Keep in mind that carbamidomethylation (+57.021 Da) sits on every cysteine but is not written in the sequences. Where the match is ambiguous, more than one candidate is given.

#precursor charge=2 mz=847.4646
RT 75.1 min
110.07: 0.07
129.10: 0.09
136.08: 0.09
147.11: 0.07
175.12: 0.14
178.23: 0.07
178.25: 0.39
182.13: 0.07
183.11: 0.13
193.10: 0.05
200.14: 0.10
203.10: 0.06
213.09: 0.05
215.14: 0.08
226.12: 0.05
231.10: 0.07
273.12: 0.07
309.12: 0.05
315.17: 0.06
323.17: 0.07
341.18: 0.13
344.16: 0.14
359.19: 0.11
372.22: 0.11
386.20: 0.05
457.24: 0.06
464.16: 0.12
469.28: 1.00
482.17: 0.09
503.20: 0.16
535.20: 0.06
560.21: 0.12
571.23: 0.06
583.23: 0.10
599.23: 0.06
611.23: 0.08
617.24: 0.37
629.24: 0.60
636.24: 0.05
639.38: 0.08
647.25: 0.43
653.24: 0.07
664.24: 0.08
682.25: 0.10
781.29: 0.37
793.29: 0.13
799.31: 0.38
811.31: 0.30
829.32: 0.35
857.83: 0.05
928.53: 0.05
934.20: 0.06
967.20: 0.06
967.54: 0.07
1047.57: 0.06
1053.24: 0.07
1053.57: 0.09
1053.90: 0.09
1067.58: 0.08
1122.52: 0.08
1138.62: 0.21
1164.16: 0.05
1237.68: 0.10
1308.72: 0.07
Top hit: ISNAAVAEALDGLPPQK
Estimated confidence: very strong, 99%
Modifications: none
Error: +5.9 ppm
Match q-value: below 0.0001
Precursor neutral mass: 1692.915 Da
Fragment matches:
| m/z | ion |
|---|---|
| 129.10 | y(1)-H2O |
| 147.11 | y(1) |
| 183.11 | b(2)-H2O |
| 273.12 | internal SNA |
| 315.17 | b(3) |
| 323.17 | internal PPQ |
| 344.16 | internal SNAA |
| 372.22 | y(3) |
| 386.20 | b(4) |
| 457.24 | b(5) |
| 469.28 | y(4) |
| 639.38 | y(6) |
| 1067.58 | y(10) |
| 1138.62 | y(11) |
| 1237.68 | y(12) |
| 1308.72 | y(13) |

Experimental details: The origin of the sample is Moorella thermoacetica ATCC 39073. Experimental condition: strain: ATCC 39073. The proteins were cleaved with trypsin. MS/MS on Orbitrap Fusion Lumos, fragmentation by HCD.